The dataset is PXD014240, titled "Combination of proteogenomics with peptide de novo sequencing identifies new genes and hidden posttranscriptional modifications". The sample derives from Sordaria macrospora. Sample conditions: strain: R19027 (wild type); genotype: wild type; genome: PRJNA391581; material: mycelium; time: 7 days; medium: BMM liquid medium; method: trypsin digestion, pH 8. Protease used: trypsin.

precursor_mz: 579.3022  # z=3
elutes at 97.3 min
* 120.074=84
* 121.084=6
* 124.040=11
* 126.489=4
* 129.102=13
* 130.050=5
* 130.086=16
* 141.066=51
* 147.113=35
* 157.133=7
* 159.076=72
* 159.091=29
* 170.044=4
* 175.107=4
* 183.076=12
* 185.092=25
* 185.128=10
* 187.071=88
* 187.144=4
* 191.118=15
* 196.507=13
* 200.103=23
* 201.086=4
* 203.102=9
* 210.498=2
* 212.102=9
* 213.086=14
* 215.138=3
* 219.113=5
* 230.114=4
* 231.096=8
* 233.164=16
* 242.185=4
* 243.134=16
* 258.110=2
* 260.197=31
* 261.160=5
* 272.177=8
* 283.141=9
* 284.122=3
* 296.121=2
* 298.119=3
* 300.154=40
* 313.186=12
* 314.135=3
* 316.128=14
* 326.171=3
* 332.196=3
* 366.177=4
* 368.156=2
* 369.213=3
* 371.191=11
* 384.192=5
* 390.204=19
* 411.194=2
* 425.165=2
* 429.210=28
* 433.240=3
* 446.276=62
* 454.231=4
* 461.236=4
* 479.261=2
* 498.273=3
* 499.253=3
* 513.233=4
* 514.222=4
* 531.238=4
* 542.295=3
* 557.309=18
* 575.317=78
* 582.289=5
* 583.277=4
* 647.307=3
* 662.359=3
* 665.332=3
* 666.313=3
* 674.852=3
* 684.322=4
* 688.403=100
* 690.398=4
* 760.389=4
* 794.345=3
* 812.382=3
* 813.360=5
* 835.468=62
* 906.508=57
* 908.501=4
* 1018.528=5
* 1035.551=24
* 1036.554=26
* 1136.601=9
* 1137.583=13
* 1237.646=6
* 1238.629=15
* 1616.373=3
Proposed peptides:
1. GELAQTTEAFLEWLK (confidence 99%)
Modified residues: none
Molecular formula: C80H122N18O25
Error: +1.1 ppm
Intensity explained: 77%
Source protein: DUF676 domain-containing protein (SMACR_07853, A0A8S8ZFI6)
Measured neutral mass: 1734.885 Da
Stretches of unproven order: G1-E2
Ions assigned:
147.113 → y1
260.197 → y2
446.276 → y3
575.317 → y4
688.403 → y5
835.468 → y6
906.508 → y7
1035.551 → y8
1136.601 → y9
1237.646 → y10
187.071 → b2
300.154 → b3
371.191 → b4
499.253 → b5
129.102 → y1-H2O
130.086 → y1-NH3
242.185 → y2-H2O
557.309 → y4-H2O
1018.528 → y8-NH3
582.289 → b6-H2O
583.277 → b6-NH3
684.322 → b7-NH3
812.382 → b8-H2O
813.360 → b8-NH3
159.076 → a2
157.133 → internal LA-CO
175.107 → internal TT-CO
183.076 → internal EA-H2O
185.092 → internal TT-H2O
185.128 → internal LA
191.118 → internal AF-CO
200.103 → internal AQ
201.086 → internal EA
203.102 → internal TT
212.102 → internal QT-H2O
213.086 → internal TE-H2O
215.138 → internal EL-CO
219.113 → internal AF
230.114 → internal QT
231.096 → internal TE
233.164 → internal FL-CO
243.134 → internal EL
261.160 → internal FL
298.119 → internal EW-H2O
313.186 → internal LAQ
316.128 → internal EW
332.196 → internal AFL
390.204 → internal FLE
429.210 → internal LEW
461.236 → internal EAFL
542.295 → internal LEWL
159.091 → imm W
1036.554 → y8 13C